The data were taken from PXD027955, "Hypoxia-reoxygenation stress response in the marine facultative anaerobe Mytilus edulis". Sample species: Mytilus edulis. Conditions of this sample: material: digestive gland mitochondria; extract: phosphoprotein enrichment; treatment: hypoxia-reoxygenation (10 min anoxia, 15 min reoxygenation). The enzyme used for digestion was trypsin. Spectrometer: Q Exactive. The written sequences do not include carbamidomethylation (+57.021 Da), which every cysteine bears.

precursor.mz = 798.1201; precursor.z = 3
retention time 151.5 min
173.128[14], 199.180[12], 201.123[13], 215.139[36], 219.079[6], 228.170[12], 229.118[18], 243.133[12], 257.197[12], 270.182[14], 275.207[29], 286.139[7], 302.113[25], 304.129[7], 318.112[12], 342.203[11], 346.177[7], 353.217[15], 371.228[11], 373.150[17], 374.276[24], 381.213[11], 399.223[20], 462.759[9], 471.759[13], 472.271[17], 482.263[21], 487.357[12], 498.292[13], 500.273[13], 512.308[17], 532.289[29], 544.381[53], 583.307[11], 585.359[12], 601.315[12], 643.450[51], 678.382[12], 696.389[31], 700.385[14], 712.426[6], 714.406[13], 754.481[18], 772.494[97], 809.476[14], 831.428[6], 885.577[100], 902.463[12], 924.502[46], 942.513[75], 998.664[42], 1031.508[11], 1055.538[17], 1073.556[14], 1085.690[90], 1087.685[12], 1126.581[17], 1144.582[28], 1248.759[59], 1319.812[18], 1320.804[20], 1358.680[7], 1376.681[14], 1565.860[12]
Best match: EIKETLIDMAYSLIEVGLVKK
ID confidence: confident, 99%
Other contenders: nothing close
Modifications: none | Chemical formula: C109H186N24O33S | Calculated monoisotopic mass: 2391.3335 Da | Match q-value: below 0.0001 | Protein match: NAD-dependent epimerase/dehydratase domain-containing protein (MEDL_32712, A0A8S3SEA7) | Neutral mass: 2391.338 Da | Order taken from the database: E1-I2
Explained peaks:
173.128: internal SL-CO
201.123: internal SL
215.139: a2
228.170: internal VK
229.118: internal ID
243.133: b2
257.197: y2-H2O
270.182: internal VGL
275.207: y2
286.139: internal EVG
318.112: internal DMA
342.203: internal LID
353.217: b3-H2O
371.228: b3
374.276: y3
399.223: internal IEVG
462.759: b8-H2O++
471.759: b8++
482.263: b4-H2O
487.357: y4
500.273: b4
544.381: y5
583.307: b5-H2O
601.315: b5
643.450: y6
696.389: b6-H2O
714.406: b6
754.481: y7-H2O
772.494: y7
809.476: b7-H2O
885.577: y8
924.502: b8-H2O
942.513: b8
998.664: y9
1055.538: b9-H2O
1073.556: b9
1085.690: y10
1126.581: b10-H2O
1144.582: b10
1248.759: y11
1376.681: b12-H2O
1565.860: y14